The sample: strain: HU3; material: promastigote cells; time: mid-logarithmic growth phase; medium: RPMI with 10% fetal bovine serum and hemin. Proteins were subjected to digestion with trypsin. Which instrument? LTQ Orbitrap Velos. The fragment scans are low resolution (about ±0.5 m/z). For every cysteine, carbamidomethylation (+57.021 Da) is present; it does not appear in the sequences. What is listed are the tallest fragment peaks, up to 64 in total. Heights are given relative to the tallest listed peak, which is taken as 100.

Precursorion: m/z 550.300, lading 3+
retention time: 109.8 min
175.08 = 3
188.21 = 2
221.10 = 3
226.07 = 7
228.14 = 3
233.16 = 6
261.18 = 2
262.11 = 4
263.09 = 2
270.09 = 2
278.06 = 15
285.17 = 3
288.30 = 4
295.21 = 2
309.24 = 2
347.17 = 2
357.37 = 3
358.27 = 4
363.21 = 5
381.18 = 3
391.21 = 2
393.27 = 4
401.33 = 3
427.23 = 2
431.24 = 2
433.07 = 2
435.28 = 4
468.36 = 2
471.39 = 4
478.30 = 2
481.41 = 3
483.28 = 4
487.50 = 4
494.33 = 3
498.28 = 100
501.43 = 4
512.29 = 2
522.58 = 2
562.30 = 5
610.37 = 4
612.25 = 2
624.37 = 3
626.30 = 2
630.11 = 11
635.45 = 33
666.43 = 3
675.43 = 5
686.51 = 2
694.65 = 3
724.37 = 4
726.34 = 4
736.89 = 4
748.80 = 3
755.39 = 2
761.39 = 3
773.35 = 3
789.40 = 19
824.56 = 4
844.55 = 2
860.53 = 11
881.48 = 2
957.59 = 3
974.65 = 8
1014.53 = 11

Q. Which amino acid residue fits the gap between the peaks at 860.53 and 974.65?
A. Observed difference: 114.12. Matching residue: asparagine (N). Residue mass: 114.04.

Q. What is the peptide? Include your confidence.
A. YNLHFNPQHPLIR, probability 99%

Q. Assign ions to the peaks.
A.
| m/z | ion |
|---|---|
| 175.08 | y1+ |
| 261.18 | b2-NH3+ |
| 278.06 | b2+ |
| 288.30 | y2+ |
| 363.21 | a3+ |
| 391.21 | b3+ |
| 401.33 | y3+ |
| 498.28 | y4+ |
| 630.11 | y10++ |
| 635.45 | y5+ |
| 675.43 | b5+ |
| 686.51 | y11++ |
| 789.40 | b6+ |
| 860.53 | y7+ |
| 974.65 | y8+ |
| 1014.53 | b8+ |

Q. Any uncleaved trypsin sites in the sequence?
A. It has none.